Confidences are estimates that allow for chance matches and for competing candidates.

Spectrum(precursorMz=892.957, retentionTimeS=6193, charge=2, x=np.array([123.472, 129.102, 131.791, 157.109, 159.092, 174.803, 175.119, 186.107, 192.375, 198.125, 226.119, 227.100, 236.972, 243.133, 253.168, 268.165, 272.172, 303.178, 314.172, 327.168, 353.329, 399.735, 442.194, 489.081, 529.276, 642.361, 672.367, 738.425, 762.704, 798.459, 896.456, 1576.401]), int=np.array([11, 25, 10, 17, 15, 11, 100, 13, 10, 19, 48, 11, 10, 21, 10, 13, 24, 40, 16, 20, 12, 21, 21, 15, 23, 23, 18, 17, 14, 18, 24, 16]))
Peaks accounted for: y1 175.119, y2 303.178, y4 529.276, y6 798.459, b2 226.119, b3 327.168, b4 442.194, y1-H2O 157.109, y7-NH3 896.456, a2 198.125
Peptide call: PQTDMSLVDLRPEQR, probability 0.99
Elemental formula: C74H125N23O26S | Calculated monoisotopic mass: 1783.8887 Da | Intensity explained: 49% | Bonds covered: 7 of 14 | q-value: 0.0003 | Protein's organism: Chlamydomonas reinhardtii | Peptide ends: one end was not made by the enzyme | Residues whose order the peaks leave open: P1-Q2, M5-D9, L10-R11, P12-E13

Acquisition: Organism(s): Chlamydomonas reinhardtii. Sample conditions: strain: M32; genotype: wild type; material: isolated cilia. Peptides were generated by digestion with trypsin. For these measurements the instrument was Q Exactive HF and fragmentation was done by HCD.